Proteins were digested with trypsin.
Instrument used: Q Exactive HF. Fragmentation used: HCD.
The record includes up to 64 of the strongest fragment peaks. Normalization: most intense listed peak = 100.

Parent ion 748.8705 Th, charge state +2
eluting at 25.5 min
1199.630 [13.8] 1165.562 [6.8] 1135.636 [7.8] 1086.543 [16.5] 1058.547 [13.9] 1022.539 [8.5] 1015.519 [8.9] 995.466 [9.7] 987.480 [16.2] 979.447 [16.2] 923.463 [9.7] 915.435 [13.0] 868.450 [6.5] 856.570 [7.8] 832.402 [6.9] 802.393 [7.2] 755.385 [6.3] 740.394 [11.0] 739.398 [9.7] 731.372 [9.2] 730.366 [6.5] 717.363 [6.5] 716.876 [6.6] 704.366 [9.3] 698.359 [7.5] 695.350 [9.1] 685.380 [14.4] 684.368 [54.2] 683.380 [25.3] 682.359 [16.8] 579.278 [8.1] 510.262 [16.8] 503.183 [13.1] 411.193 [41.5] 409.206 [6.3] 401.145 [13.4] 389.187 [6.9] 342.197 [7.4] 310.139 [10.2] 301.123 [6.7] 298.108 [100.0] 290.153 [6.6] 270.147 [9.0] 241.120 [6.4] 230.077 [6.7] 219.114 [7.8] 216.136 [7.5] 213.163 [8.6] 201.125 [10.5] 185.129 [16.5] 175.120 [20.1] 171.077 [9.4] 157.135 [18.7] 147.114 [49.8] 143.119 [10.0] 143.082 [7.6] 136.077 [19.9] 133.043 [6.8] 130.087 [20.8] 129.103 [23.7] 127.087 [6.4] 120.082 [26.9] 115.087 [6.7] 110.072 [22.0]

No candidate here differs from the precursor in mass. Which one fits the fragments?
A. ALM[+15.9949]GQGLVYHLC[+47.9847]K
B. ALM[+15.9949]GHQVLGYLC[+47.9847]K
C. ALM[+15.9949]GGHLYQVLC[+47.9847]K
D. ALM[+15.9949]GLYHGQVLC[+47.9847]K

ALM[+15.9949]GLYHGQVLC[+47.9847]K (D). Ion types: b and y; matched: 9 for A, 9 for B, 10 for C and 13 for D.

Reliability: 90%
Annotated peaks: Imm-H = 110.072 | y1-H2O = 129.103 | y1-NH3 = 130.087 | Imm-Y = 136.077 | y1 = 147.114 | a2 = 157.135 | b2 = 185.129 | int VL = 213.163 | y2 = 298.108 | b4 = 389.187 | y3 = 411.193 | y4 = 510.262 | b7 = 802.393 | y7 = 832.402 | b9 = 987.480 | y8 = 995.466 | a10 = 1058.547 | b10 = 1086.543 | b11-CH4SO = 1135.636 | y10 = 1165.562 | b11 = 1199.630